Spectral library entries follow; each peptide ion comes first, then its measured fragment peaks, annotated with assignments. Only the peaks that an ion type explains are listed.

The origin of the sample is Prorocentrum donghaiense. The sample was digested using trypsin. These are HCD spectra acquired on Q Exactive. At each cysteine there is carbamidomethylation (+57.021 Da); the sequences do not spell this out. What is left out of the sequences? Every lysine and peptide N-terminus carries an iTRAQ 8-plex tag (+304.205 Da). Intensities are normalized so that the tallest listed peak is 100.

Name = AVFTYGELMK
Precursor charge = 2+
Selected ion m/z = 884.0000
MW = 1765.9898
136.0759  5 (imm Y) | 305.2094  4 (cleaved tag) | 376.2466  100 (b1)
447.3187  17 (a2) | 451.3141  42 (y1) | 475.3151  53 (b2)
582.3559  17 (y2) | 594.3794  5 (a3) | 622.3802  20 (b3)
695.4434  7 (y3) | 881.5063  8 (y5) | 886.5015  5 (b5)
1072.5530  20 (b7) | 1185.6543  7 (b8)
Assignment confidence: near certain